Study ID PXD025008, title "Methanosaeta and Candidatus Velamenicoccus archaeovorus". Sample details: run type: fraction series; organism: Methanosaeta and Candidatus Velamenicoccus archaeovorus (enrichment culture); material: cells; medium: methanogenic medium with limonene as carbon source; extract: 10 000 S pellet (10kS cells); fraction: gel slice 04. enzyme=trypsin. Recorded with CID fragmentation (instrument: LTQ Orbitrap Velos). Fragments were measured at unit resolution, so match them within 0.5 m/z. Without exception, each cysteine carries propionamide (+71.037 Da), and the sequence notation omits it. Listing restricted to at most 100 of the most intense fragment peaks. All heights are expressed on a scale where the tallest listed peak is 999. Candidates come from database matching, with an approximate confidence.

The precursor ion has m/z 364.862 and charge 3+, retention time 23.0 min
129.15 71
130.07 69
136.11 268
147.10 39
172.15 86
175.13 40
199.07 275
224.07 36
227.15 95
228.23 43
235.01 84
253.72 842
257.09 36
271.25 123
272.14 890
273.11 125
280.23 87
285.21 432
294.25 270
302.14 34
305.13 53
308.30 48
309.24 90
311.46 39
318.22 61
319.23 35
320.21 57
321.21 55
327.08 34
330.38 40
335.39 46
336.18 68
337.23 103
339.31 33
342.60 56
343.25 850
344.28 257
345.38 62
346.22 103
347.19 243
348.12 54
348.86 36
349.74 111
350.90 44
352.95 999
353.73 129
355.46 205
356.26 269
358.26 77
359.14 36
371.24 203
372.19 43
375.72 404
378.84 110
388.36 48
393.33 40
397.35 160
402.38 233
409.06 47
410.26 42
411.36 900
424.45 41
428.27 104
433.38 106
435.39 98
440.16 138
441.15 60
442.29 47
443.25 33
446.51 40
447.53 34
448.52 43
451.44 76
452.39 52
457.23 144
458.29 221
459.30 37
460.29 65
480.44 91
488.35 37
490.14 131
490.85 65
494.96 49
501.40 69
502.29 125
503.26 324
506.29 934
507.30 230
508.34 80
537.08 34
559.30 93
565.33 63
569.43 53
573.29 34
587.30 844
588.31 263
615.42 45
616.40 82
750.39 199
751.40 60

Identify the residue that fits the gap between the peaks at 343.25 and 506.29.
Measured gap 163.04 versus residue mass 163.06: a match to tyrosine (Y).

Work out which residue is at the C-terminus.
Arginine [R].

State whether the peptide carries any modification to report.
Nope.

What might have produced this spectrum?
KELSEYAPR
Reliability: firm, 99%

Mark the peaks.
imm Y = 136.11, y3^2 = 172.15, y1 = 175.13, y4^2 = 253.72, y2 = 272.14, b5-H2O^2 = 285.21, b5^2 = 294.25, y5^2 = 318.22, y3 = 343.25, b3 = 371.24, b3 iso1 = 372.19, b6^2 = 375.72, b7-H2O^2 = 402.38, b7^2 = 411.36, b4 = 458.29, b4 iso1 = 459.30, y4 = 506.29, y4 iso1 = 507.30, b5 = 587.30, b5 iso1 = 588.31, b6 = 750.39, b6 iso1 = 751.40

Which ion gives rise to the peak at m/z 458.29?
The peak at m/z 458.29 belongs to b4, i.e. the first 4 residues (KELS), charge 1+.